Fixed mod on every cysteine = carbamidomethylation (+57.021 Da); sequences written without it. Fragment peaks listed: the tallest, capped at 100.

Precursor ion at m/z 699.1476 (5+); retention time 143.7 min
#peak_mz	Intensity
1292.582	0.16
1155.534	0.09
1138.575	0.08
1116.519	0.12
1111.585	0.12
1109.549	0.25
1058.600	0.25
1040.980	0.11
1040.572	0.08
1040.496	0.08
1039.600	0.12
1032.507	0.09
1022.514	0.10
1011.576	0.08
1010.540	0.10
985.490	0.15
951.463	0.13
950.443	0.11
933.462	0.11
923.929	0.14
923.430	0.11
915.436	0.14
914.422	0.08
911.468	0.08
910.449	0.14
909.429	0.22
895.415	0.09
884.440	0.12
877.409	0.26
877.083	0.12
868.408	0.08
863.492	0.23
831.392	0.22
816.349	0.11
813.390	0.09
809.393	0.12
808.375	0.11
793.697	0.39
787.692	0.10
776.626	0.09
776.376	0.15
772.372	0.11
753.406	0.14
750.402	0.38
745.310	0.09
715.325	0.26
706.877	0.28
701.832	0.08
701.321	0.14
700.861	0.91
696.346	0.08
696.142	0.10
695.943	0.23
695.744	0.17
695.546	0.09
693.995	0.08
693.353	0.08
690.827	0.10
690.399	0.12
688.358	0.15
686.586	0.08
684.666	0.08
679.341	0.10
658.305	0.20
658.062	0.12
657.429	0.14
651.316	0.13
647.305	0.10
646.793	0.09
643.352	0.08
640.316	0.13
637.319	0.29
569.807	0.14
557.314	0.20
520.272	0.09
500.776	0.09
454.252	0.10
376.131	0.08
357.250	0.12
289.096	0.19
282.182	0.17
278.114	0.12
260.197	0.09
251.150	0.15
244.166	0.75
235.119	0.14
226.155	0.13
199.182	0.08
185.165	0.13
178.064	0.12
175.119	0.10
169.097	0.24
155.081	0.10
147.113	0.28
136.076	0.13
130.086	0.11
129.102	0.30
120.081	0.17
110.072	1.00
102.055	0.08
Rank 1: EENPRELESAHHPFTAPHPSDIHLLYTEPK - good, 90%
Monoisotopic mass: 3490.6906 Da
Bonds covered: 13 of 29
Protein match: Aspartate--tRNA ligase, mitochondrial (DARS2, Q6PI48)
Precursor neutral mass: 3490.702 Da
Stretches of unproven order: E1-L7, E8-A10, P13-A16, P17-H18, P19-D21, Y26-E28
Fragment matches:
102.055,a1
110.072,imm H
120.081,imm F
129.102,y1-18
130.086,y1-17
136.076,imm Y
147.113,y1
226.155,y2-18
244.166,y2
500.776,y8(2+)
557.314,y9(2+)
637.319,y5
646.793,b11(2+)
688.358,y18(3+)
693.995,b18(3+)
695.546,p-18(5+)
695.744,p-17(5+)
695.943,p-17(5+)+i
696.142,p-17(5+)+2i
696.346,p-17(5+)+3i
706.877,y12(2+)
715.325,b12(2+)
750.402,y6
793.697,b21(3+)
831.392,b22(3+)
863.492,y7
868.408,b7
877.083,b23(3+)
914.422,b16-18(2+)
923.430,b16(2+)
923.929,b16(2+)+i
1040.496,b18(2+)
1155.534,b10
1292.582,b11

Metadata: The analysed material came from Homo sapiens. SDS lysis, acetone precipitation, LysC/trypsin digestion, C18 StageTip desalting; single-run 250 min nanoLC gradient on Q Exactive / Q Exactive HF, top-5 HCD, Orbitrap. Recorded for this sample: material: cell line; strain: SNU119. Digestion: trypsin. The peptide ions were fragmented by HCD.